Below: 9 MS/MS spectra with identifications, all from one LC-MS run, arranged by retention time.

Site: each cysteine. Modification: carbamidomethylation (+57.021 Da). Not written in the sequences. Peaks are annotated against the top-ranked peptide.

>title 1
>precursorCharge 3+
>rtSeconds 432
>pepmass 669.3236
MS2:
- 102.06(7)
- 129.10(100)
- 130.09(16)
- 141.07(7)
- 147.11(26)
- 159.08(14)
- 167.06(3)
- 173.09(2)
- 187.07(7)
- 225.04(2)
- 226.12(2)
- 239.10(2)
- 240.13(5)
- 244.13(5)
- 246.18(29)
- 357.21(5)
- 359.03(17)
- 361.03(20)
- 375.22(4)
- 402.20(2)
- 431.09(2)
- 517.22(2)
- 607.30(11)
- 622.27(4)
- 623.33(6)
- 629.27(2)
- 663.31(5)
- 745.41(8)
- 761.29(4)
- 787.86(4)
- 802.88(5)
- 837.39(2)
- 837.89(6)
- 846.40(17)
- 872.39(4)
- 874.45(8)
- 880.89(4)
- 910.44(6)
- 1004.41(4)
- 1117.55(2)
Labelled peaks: 129.10 y1-H2O, 246.18 y2, 147.11 y1, 846.40 y15++, 130.09 y1-NH3, 159.08 a2, 607.30 y16+++, 874.45 y8, 745.41 y7, 187.07 b2, 102.06 imm. E, 910.44 y16++, 623.33 y11++, 837.89 y15-NH3++, 357.21 y3-H2O, 244.13 DK internal, 802.88 y14++, 663.31 precursor-H2O+++, 761.29 b7, 1004.41 b9, 375.22 y3, 872.39 b16-NH3++, 880.89 b16++, 622.27 b11-H2O++, 517.22 b5, 1117.55 y10, 402.20 b4, 837.39 y15-H2O++
Leading candidate: GEKSDEDKDKEGEALEVK [0.99]
Molecular formula: C82H136N22O36
Calculated mass: 2004.9488 Da
Organism: Homo sapiens

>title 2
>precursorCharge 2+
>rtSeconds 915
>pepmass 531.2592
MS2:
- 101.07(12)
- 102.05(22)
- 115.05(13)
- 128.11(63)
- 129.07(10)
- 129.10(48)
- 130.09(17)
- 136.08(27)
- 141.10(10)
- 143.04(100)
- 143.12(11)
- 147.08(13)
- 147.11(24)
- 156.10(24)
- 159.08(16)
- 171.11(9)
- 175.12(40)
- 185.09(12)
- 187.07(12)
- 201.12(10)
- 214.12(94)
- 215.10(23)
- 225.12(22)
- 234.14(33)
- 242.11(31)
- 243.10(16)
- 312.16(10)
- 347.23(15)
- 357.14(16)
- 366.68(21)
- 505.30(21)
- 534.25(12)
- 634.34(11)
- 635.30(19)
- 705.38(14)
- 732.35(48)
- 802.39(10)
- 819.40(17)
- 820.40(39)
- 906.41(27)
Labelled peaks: 128.11 a1, 732.35 y6, 175.12 y1, 906.41 y8, 156.10 b1, 102.05 imm. E, 225.12 b2-H2O, 366.68 y6++, 635.30 y5, 534.25 y4, 312.16 b3-H2O
Leading candidate: (+42.01)-ISSPTETER [0.99]
Molecular formula: C43H72N12O19
Calculated mass: 1060.5037 Da
Organism: Homo sapiens

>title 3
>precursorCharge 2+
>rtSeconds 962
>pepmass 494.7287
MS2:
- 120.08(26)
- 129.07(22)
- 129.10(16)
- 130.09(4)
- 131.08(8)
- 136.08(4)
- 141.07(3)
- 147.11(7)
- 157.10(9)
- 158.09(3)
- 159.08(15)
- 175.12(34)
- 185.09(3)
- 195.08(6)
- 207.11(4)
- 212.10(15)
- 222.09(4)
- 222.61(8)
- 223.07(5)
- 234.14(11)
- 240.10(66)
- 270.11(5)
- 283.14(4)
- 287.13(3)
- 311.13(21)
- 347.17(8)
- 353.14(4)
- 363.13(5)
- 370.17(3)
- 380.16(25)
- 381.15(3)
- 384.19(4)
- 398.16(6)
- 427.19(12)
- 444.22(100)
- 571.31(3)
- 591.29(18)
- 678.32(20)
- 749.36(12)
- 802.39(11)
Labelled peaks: 444.22 y4, 240.10 b2, 175.12 y1, 120.08 imm. F, 380.16 b4-H2O, 311.13 b3, 678.32 y6, 591.29 y5, 212.10 a2, 159.08 AS internal, 749.36 y7, 427.19 y4-NH3, 222.61 y4++, 347.17 y3, 131.08 AS-CO internal, 398.16 b4, 270.11 PGD internal, 223.07 b2-NH3, 222.09 b2-H2O, 283.14 a3, 287.13 QAS internal, 370.17 a4, 158.09 y1-NH3, 141.07 AS-H2O internal
Leading candidate: (-17.03)-QQASFPGDR [0.99]
Molecular formula: C42H61N13O15
Calculated mass: 987.4410 Da
Organism: Homo sapiens

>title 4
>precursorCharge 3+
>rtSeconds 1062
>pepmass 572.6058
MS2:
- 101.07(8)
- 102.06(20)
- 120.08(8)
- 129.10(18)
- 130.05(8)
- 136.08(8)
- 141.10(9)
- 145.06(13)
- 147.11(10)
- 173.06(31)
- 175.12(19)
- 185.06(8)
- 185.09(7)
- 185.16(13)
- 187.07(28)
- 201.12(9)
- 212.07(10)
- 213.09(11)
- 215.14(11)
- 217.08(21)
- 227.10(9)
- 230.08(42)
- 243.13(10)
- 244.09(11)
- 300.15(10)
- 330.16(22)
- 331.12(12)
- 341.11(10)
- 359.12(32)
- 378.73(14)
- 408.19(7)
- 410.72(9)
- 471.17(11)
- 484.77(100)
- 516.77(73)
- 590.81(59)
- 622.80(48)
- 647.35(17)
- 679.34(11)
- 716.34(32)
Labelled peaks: 484.77 y9-CH4SO++, 516.77 y9++, 590.81 y11-CH4SO++, 622.80 y11++, 230.08 b3, 359.12 b4, 173.06 b2, 102.06 imm. E, 175.12 y1, 647.35 y12-CH4SO++, 378.73 y7-CH4SO++, 145.06 a2, 331.12 a4, 679.34 y12++, 244.09 GGE internal, 341.11 b4-H2O, 212.07 b3-H2O, 300.15 GEL internal, 410.72 y7++
Leading candidate: DGGELPDPDRM(+15.99)VVSGR [0.90]
Molecular formula: C69H114N22O27S
Calculated mass: 1714.7944 Da
Organism: Homo sapiens

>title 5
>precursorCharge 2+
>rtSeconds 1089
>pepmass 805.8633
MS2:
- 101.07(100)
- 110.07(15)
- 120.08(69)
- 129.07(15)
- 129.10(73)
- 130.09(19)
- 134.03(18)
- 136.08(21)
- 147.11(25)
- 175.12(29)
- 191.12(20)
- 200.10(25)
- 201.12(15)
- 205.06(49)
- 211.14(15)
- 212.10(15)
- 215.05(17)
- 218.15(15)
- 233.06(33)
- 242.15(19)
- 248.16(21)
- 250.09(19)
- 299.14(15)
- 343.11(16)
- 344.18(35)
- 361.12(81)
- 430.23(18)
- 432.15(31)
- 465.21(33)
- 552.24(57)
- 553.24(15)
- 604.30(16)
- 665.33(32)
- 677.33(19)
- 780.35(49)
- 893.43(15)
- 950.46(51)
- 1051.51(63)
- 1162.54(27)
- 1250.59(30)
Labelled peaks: 101.07 imm. Q, 361.12 b3, 129.10 y1-H2O, 1051.51 y10, 552.24 y5, 950.46 y9, 780.35 y7, 465.21 y4, 665.33 y6, 432.15 b4, 1250.59 y12, 1162.54 y11-NH3, 200.10 AQ internal, 147.11 y1, 248.16 y2, 130.09 y1-NH3, 343.11 b3-H2O, 201.12 LS internal, 893.43 y8
Leading candidate: CAQ(+0.98)AQTGIDLSGCTK [0.99]
Molecular formula: C63H107N19O26S2
Calculated mass: 1609.7076 Da
Organism: Homo sapiens

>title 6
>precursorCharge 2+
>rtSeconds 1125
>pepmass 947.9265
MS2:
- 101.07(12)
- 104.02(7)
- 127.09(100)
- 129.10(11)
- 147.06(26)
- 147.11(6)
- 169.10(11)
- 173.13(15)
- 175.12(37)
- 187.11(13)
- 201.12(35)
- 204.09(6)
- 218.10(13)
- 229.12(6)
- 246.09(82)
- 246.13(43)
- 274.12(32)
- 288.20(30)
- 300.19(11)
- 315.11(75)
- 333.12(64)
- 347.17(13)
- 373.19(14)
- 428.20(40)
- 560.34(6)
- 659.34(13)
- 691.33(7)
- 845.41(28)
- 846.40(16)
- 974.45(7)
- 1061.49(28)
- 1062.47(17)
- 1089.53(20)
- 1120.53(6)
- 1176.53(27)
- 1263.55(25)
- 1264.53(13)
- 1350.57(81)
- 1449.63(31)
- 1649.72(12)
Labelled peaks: 246.09 b2, 1350.57 y12, 315.11 b3-H2O, 333.12 b3, 428.20 b4-H2O, 175.12 y1, 201.12 SL internal, 1449.63 y13, 288.20 y2, 845.41 y7, 1061.49 y9, 1176.53 y10, 1263.55 y11, 173.13 SL-CO internal, 187.11 VS internal, 659.34 y5, 218.10 a2, 101.07 imm. Q, 169.10 VS-H2O internal, 300.19 SLV internal, 974.45 y8
Leading candidate: (+43.01)-AMSLVSSDSEGEQNELR [0.99]
Molecular formula: C74H123N23O33S
Calculated mass: 1893.8374 Da
Organism: Homo sapiens

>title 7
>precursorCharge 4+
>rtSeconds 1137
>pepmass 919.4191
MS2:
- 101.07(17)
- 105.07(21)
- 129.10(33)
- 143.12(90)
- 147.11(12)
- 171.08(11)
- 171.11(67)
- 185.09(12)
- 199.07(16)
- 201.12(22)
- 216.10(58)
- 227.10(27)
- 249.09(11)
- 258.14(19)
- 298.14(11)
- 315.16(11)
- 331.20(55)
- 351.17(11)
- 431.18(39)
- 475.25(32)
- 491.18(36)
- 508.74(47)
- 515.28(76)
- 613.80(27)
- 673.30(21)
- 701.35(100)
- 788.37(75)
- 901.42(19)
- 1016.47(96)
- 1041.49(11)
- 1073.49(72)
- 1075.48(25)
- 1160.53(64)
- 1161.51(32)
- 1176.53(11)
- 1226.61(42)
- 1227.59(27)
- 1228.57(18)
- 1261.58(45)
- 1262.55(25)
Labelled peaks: 701.35 y7, 1016.47 y10, 143.12 a2, 788.37 y8, 1073.49 y11, 171.11 b2, 1160.53 y12, 216.10 SQ internal, 331.20 y3, 508.74 y10++, 1261.58 y13, 431.18 DTDV internal, 129.10 y1-H2O, 475.25 y5, 227.10 PE internal, 201.12 LS internal, 258.14 b3, 901.42 y9-H2O, 101.07 imm. Q, 147.11 y1, 185.09 SP internal, 249.09 M(+15.99)T internal, 351.17 y7++, 1176.53 y23++
Leading candidate: GLSQM(+15.99)TTSADTDVDTSKDKTESVTSGPMSPEGSPSK [0.90]
Molecular formula: C147H244N40O65S2
Calculated mass: 3673.6459 Da
Organism: Homo sapiens

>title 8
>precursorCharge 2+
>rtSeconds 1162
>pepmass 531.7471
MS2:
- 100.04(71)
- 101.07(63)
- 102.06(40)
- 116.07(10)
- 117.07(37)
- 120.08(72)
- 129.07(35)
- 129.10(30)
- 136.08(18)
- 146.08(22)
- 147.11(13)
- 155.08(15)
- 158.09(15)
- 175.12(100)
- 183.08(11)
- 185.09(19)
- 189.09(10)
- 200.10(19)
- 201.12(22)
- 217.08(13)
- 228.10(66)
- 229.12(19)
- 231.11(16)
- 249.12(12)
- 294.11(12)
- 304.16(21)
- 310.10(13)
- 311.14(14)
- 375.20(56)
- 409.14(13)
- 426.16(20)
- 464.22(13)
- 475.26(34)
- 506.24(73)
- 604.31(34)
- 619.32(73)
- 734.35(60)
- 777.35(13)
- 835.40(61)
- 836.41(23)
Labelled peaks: 175.12 y1, 506.24 y4, 619.32 y5, 100.04 b1, 228.10 b2, 101.07 imm. Q, 835.40 y7, 734.35 y6, 375.20 y3, 102.06 imm. E, 201.12 DL-CO internal, 304.16 y2, 426.16 b4-H2O, 229.12 DL internal, 200.10 a2, 158.09 y1-NH3, 311.14 b3-H2O, 217.08 TD internal, 189.09 TD-CO internal
Leading candidate: (+42.01)-GQTDLMAER [0.99]
Molecular formula: C42H71N13O17S
Calculated mass: 1061.4812 Da
Organism: Homo sapiens

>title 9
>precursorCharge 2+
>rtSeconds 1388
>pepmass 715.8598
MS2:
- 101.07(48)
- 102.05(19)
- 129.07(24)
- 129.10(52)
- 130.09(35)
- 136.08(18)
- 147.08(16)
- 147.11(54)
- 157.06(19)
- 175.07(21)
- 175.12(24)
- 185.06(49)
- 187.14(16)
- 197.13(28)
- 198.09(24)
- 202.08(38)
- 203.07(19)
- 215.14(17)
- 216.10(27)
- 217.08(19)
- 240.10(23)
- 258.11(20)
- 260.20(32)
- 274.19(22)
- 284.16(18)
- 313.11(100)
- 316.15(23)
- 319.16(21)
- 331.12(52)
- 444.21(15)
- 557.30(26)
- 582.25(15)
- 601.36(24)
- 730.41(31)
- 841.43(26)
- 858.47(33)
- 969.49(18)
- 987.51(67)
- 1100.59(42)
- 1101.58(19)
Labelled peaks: 313.11 b3-H2O, 987.51 y8, 147.11 y1, 331.12 b3, 129.10 y1-H2O, 185.06 b2-H2O, 101.07 imm. Q, 1100.59 y9, 130.09 y1-NH3, 858.47 y7, 260.20 y2, 730.41 y6, 216.10 SQ internal, 841.43 y7-NH3, 601.36 y5, 198.09 SQ-H2O internal, 240.10 EQ-H2O internal, 175.07 a2, 258.11 EQ internal, 203.07 b2, 102.05 imm. E, 969.49 y8-H2O, 444.21 b4
Leading candidate: N(+0.98)SQLEQENNLLK [0.85]; alternatively NSQ(+0.98)LEQENNLLK [0.15]
The peaks do not settle the modification site.
Molecular formula: C59H99N17O24
Calculated mass: 1429.7049 Da
Organism: Homo sapiens

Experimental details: The sample analysed here came from Homo sapiens. Post-mortem brain tissue from a person with dementia was separated by ultracentrifugation into soluble and aggregated (amyloidal plaque) protein fractions to profile their proteomes and protein deamidation. Tryptic peptides of each preparation were fractionated by ERLIC and each fraction analysed by LC-MS/MS. Recorded for this sample: run type: fraction series; material: post-mortem brain tissue; clinical group: dementia; fraction: ERLIC fraction 13. The proteins underwent trypsin digestion. The fragments were produced by HCD.